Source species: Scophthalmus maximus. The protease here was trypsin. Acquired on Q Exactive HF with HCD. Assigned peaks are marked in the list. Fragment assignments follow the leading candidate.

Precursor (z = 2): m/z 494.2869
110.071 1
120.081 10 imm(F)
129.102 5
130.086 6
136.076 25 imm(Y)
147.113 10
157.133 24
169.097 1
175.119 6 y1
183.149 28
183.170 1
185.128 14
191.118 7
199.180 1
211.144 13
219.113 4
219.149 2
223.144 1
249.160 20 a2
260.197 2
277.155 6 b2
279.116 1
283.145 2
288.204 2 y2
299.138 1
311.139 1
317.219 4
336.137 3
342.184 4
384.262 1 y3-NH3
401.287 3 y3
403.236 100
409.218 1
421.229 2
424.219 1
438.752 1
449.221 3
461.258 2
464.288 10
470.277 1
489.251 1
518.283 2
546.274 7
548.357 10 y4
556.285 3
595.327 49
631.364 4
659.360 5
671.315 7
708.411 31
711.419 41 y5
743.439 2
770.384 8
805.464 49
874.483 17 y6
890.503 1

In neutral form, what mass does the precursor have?
The value is 986.559 Da, the product of (m/z − 1.00728) and 2.

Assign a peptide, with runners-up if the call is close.
IYYFLIR (confident)
Probable second peptide in the scan: AFVDFFSR, charge 2, m/z 494.75; its peaks: b2 219.113, y3 409.218, y4 556.285, y5 671.315, y6 770.384